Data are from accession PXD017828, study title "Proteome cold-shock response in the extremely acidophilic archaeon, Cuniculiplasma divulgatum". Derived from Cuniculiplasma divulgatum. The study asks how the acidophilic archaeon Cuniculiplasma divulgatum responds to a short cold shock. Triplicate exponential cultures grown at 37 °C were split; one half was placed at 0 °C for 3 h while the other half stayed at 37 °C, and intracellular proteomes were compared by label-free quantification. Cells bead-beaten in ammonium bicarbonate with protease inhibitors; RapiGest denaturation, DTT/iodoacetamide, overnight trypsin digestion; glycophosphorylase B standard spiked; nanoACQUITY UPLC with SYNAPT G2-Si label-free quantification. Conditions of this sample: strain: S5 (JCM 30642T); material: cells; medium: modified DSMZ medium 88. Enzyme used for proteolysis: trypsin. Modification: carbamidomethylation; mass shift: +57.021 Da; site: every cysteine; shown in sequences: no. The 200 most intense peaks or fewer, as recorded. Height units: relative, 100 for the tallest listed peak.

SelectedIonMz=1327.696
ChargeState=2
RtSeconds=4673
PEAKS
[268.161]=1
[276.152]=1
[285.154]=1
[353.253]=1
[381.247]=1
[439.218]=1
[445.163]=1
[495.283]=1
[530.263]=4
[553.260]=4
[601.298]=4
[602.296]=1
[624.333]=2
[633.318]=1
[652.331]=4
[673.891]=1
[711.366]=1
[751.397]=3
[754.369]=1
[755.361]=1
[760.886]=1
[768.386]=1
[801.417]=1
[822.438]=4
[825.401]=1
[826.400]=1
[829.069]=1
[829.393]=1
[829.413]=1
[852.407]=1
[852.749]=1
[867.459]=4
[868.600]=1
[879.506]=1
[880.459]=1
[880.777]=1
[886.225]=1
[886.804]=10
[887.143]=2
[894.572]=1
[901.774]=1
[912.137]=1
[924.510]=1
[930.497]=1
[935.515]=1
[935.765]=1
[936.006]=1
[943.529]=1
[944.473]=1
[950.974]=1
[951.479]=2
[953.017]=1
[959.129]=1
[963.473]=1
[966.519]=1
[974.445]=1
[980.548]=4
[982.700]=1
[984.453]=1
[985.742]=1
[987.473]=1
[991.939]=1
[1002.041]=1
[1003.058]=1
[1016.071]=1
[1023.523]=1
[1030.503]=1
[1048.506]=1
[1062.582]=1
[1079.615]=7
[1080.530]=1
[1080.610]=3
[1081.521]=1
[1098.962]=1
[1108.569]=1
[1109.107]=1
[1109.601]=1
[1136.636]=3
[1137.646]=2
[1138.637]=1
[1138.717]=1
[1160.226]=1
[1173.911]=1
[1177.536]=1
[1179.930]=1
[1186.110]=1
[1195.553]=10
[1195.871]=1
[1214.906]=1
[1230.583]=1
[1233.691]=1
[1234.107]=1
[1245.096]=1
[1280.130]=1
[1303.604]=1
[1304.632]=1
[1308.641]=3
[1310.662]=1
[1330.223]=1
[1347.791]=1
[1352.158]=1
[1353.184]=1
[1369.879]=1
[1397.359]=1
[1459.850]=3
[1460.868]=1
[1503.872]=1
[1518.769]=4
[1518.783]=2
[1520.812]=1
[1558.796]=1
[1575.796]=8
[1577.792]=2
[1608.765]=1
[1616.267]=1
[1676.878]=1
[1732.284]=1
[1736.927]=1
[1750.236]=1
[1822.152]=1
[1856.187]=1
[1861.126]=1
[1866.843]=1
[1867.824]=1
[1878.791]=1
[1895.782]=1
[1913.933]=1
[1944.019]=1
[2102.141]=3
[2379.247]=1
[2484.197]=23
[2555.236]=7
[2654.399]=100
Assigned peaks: 276.152 -> y2 +EK, 439.218 -> y3 +Y, 553.260 -> y4 +N, 652.331 -> y5 +V, 751.397 -> y6 +V, 822.438 -> y7 +A, 951.479 -> y8 +E, 1080.530 -> y9 +E, 1195.553 -> y10 +D, 1308.641 -> y11 +I, 1518.769 -> y13 +PL, 1575.796 -> y14 +G, 1944.019 -> y18, 285.154 -> b3 +IGN, 624.333 -> b6 +PLE, 711.366 -> b7 +S, 768.386 -> b8 +G, 867.459 -> b9 +V, 980.548 -> b10 +L, 1079.615 -> b11 +V, 1136.636 -> b12 +G, 1233.691 -> b13 +P, 1459.850 -> b15 +LI, 2102.141 -> b21, 2379.247 -> b23 +NY, 1177.536 -> y10-H2O, 829.413 -> y15-NH3^2, 1062.582 -> b11-NH3, 2654.399 -> precursor, 1080.610 -> b11 M+1, 1137.646 -> b12 M+1
Suggested sequence: IGNPLESGVLVGPLIDEEAVVNYEK
Est. probability: 0.99
Calculated monoisotopic mass: 2653.3851 Da; Backbone bonds with an ion: 19 of 24; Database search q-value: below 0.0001; Protein match: NAD-dependent aldehyde dehydrogenase (CPM_0623, A0A1N5TPY2); Species: Cuniculiplasma divulgatum